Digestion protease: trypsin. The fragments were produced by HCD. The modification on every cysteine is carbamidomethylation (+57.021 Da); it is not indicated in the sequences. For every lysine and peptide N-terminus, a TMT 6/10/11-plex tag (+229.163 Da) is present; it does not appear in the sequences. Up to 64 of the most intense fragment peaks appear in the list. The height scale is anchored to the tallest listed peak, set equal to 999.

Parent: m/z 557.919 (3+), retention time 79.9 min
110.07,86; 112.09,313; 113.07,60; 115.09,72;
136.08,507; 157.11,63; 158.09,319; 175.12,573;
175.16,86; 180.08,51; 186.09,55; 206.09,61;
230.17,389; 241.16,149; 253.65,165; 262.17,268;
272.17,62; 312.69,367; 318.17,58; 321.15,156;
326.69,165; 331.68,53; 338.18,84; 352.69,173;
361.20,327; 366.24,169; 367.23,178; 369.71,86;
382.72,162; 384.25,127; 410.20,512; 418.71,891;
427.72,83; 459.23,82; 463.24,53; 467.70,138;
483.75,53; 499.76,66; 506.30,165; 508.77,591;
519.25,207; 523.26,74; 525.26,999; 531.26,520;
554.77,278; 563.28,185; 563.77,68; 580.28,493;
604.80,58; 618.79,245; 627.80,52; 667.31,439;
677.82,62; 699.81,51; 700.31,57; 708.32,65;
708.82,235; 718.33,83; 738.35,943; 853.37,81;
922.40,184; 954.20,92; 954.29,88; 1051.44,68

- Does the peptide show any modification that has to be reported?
  Yep: phosphorylation on S4.

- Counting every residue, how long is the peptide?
  Length: 12 residues.

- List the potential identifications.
  * HRES[+79.9663]DASGGQYR (0.99)

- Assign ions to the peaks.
  175.12 (y1), 338.18 (y2), 523.26 (y4), 580.28 (y5), 667.31 (y6), 738.35 (y7), 853.37 (y8), 367.23 (b1), 262.17 (b2²⁺), 326.69 (b3²⁺), 467.70 (b5²⁺), 157.11 (y1-H2O), 158.09 (y1-NH3), 321.15 (y2-NH3), 922.40 (y9-H3PO4), 1051.44 (y10-H3PO4), 506.30 (b2-NH3), 253.65 (b2-NH3²⁺), 318.17 (b3-NH3²⁺), 361.20 (b4-H3PO4²⁺), 418.71 (b5-H3PO4²⁺), 554.77 (b9-H3PO4²⁺), 618.79 (b10-H3PO4²⁺), 525.26 (p-H3PO4³⁺), 186.09 (int. GQ), 110.07 (immonium H), 112.09 (immonium R-NH3), 136.08 (immonium Y), 230.17 (intact tag)

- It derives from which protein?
  Uncharacterized protein (CHLRE_17g727550v5, A0A2K3CQR7), residues 765 to 776.